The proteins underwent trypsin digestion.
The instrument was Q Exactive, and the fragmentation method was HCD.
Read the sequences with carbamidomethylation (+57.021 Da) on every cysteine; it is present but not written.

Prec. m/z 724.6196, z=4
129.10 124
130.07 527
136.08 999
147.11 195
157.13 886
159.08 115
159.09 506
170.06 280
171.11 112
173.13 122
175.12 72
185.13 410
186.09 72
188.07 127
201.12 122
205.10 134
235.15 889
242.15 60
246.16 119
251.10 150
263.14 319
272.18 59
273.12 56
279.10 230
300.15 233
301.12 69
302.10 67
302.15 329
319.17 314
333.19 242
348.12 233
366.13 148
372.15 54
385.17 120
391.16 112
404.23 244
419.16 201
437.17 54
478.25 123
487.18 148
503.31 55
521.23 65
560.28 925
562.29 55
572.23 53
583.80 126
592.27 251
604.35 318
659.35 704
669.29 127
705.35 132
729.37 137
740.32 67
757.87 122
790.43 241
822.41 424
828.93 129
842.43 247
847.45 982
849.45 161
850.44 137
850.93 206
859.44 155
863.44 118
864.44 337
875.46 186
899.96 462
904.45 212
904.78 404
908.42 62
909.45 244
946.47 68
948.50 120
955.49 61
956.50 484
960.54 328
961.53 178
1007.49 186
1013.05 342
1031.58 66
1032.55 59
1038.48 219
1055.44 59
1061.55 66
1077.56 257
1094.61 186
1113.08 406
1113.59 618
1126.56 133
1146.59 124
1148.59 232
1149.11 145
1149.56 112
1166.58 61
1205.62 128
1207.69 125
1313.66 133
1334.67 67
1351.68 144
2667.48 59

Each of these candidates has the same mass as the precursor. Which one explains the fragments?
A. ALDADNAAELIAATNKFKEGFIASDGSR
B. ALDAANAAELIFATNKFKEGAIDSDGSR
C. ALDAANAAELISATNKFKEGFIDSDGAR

A (ALDADNAAELIAATNKFKEGFIASDGSR). b and y ions matched: 22 for A, 8 for B and 6 for C.

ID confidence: very high
Fragment assignments: 175.12: y1; 319.17: y3; 521.23: y5; 592.27: y6; 705.35: y7; 909.45: y9; 1038.48: y10; 1166.58: y11; 583.80: y11(2+); 1313.66: y12; 828.93: y15(2+); 864.44: y16(2+); 899.96: y17(2+); 956.50: y18(2+); 1013.05: y19(2+); 1077.56: y20(2+); 1113.08: y21(2+); 1205.62: y23(2+); 842.43: y24(3+); 904.45: y26(3+); 185.13: b2; 300.15: b3; 302.15: y3-NH3; 1149.56: y11-NH3; 157.13: a2; 301.12: internal-ADN; 302.10: internal-DAD; 372.15: internal-ADNA; 904.78: y26(3+) iso1; 1113.59: y21(2+) iso1